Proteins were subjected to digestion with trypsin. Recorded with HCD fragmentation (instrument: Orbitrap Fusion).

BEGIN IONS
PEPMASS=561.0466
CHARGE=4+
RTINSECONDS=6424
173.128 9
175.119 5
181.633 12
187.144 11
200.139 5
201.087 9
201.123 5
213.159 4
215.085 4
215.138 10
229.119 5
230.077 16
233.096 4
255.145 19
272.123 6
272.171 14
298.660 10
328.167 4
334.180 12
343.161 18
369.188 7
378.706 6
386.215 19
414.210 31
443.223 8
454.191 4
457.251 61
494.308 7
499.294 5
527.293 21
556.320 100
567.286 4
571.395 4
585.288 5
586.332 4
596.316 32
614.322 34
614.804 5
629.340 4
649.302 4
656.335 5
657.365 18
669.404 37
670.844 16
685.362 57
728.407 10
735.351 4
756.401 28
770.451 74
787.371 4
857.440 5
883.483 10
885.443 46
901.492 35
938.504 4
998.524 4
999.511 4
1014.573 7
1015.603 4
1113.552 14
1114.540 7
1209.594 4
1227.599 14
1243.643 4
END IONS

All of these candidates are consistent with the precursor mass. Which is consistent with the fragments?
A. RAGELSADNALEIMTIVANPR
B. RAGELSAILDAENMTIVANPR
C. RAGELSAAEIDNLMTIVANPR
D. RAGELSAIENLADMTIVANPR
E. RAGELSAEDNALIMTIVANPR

Candidate C.

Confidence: 99%
Marked peaks: {"175.119": "y1+", "272.171": "y2+", "386.215": "y3+", "457.251": "y4+", "556.320": "y5+", "669.404": "y6+", "770.451": "y7+", "901.492": "y8+", "1014.573": "y9+", "1243.643": "y11+", "414.210": "b4+", "527.293": "b5+", "614.322": "b6+", "685.362": "b7+", "756.401": "b8+", "378.706": "b8++", "885.443": "b9+", "443.223": "b9++", "998.524": "b10+", "1113.552": "b11+", "1227.599": "b12+", "670.844": "b13++", "255.145": "y2-NH3+", "369.188": "y3-NH3+", "883.483": "y8-H2O+", "596.316": "b6-H2O+", "298.660": "b6-H2O++", "334.180": "b7-H2O++", "1209.594": "b12-H2O+", "586.332": "a6+", "657.365": "a7+", "728.407": "a8+", "173.128": "int LS-CO", "187.144": "int TI-CO", "201.087": "int AE", "201.123": "int LS", "213.159": "int IV", "215.085": "int MT-H2O", "215.138": "int TI", "229.119": "int ID", "230.077": "int DN", "233.096": "int MT", "272.123": "int AAE", "343.161": "int IDN"}